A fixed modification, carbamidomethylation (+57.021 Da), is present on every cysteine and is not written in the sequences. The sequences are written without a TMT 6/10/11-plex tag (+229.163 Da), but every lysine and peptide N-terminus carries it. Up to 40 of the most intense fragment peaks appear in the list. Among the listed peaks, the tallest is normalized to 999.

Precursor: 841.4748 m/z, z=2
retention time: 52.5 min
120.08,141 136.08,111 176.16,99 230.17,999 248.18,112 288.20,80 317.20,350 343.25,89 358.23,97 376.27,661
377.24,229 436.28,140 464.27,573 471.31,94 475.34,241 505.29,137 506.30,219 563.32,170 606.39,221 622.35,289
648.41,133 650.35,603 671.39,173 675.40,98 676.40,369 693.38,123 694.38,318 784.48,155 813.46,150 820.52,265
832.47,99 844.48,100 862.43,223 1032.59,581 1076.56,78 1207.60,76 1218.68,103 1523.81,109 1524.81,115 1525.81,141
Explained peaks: {"376.27": "y1 +K", "475.34": "y2 +V", "606.39": "y3 +M", "820.52": "y5 +TI", "1032.59": "y7 +PD", "1218.68": "y8 +W", "317.20": "b1 +S", "464.27": "b2 +F", "650.35": "b3 +W", "862.43": "b5 +PD", "1076.56": "b7 +TI", "1207.60": "b8 +M", "436.28": "a2", "622.35": "a3", "832.47": "parent-H2O^2", "120.08": "Imm-F", "230.17": "tag ion"}
Leading candidate: SFWPDTIMVK [0.99]
Share of listed intensity explained: 62%; From protein: Glutamate synthase (DQK91_01375, A0A6P1ZLE9); Organism: Oceanidesulfovibrio marinus; Order not fixed by the main ion series: P4-D5, T6-I7

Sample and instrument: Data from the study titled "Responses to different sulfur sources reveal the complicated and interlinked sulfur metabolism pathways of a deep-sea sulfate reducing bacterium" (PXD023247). The sample analysed here came from Oceanidesulfovibrio marinus. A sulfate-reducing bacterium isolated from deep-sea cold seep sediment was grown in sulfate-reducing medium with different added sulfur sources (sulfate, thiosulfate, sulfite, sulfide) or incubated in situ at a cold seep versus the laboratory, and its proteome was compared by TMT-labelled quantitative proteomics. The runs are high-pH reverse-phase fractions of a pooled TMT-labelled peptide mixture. Sample details: run type: fraction series; strain: CS1; material: cells. The protease here was trypsin. Acquisition: HCD on Q Exactive Plus.